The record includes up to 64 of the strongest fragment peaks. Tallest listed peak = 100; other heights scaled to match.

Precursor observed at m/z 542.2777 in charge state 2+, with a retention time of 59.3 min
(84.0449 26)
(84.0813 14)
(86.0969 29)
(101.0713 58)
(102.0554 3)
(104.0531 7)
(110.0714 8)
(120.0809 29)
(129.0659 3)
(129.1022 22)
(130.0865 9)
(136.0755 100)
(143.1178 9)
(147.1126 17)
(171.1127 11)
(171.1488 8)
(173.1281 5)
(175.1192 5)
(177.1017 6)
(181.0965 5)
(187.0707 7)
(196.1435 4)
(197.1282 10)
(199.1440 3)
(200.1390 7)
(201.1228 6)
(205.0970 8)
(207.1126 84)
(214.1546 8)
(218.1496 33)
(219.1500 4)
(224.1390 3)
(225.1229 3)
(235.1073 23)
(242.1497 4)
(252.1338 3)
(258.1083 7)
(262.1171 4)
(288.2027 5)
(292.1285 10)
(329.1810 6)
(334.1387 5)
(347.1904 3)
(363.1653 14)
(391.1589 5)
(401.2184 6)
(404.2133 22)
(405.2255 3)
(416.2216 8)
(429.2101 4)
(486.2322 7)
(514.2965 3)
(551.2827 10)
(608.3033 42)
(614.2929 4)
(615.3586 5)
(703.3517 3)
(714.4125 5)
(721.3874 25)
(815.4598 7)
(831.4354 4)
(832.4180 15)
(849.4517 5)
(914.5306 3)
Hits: {"AYQLGFGEAK": "99%"}
Modified residues: none | Calculated monoisotopic mass: 1082.5397 Da | Mass error: +1.1 ppm | Share of listed intensity explained: 85% | Cleavages seen: 8 of 9 | Residues whose order the peaks leave open: A1-Y2
Ion assignments:
imm(Y)	136.0755
a2	207.1126
imm(Q)	101.0713
y6	608.3033
y2	218.1496
imm(F)	120.0809
imm(L/I)	86.0969
imm(E-H2O)	84.0449
y7	721.3874
b2	235.1073
y1-H2O	129.1022
y4	404.2133
y1	147.1126
y8-NH3	832.4180
imm(K-NH3)	84.0813
b3	363.1653
LG internal	171.1127
y5	551.2827
YQ internal	292.1285
LG-CO internal	143.1178
y1-NH3	130.0865
y8-H2O++	416.2216
QL-CO internal	214.1546
GF internal	205.0970
GE internal	187.0707
y2-H2O	200.1390
GEA internal	258.1083
GF-CO internal	177.1017
y3-H2O	329.1810
y2-NH3	201.1228
GFGE internal	391.1589
FGE internal	334.1387
y8	849.4517
GFG internal	262.1171
y8-H2O	831.4354
QL internal	242.1497
y3	347.1904
imm(E)	102.0554

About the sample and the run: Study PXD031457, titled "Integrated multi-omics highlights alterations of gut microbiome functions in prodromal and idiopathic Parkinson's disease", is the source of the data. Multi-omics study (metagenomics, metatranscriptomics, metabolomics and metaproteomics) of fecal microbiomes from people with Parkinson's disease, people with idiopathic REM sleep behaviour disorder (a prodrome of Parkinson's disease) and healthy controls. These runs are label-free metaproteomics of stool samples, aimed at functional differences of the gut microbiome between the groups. Sample details: organism: human gut metagenome; material: feces. Digested with trypsin. Spectra were acquired on Q Exactive HF.